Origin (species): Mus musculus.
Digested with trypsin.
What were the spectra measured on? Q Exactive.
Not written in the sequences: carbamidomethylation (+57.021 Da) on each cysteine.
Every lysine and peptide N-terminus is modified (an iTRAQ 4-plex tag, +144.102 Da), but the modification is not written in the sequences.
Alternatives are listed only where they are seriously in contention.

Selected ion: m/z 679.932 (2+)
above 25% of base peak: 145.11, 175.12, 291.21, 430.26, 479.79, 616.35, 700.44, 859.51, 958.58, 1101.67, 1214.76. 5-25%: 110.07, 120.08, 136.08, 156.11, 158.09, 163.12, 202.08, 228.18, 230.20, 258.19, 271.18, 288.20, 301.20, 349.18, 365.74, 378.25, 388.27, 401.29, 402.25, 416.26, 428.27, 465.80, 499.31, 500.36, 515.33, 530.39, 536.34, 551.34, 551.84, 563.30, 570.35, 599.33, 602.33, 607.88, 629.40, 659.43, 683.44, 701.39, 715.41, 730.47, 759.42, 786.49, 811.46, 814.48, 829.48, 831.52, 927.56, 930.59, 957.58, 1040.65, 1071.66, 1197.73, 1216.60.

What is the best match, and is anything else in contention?
IKEAEVIIR
Match probability: 99%

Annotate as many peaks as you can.
145.11 (tag ion), 158.09 (y1-NH3), 175.12 (y1), 230.20 (a1), 258.19 (b1), 271.18 (y2-NH3), 288.20 (y2), 365.74 (b4(2+)), 401.29 (y3), 402.25 (int KE), 430.26 (b5(2+)), 479.79 (b6(2+)), 500.36 (y4), 530.39 (b2), 536.34 (b7(2+)), 551.34 (y8(2+)), 551.84 (y8(2+) iso1), 602.33 (int KEAE), 629.40 (y5), 659.43 (b3), 700.44 (y6), 730.47 (b4), 811.46 (y7-H2O), 829.48 (y7), 831.52 (a5), 859.51 (b5), 930.59 (a6), 958.58 (b6), 1071.66 (b7), 1101.67 (y8)

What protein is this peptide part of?
Organic cation/carnitine transporter 2 (Slc22a5, Q9Z0E8), residues 290 to 298 (other genes whose proteins hold it: 1).

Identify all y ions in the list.
y1, y2, y3, y4, y5, y6, y7 and y8.

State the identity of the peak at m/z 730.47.
Peak at m/z 730.47, assigned b4: the first 4 residues (IKEA), charge 1+.

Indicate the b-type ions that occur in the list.
b1, b2, b3, b4, b5, b6 and b7.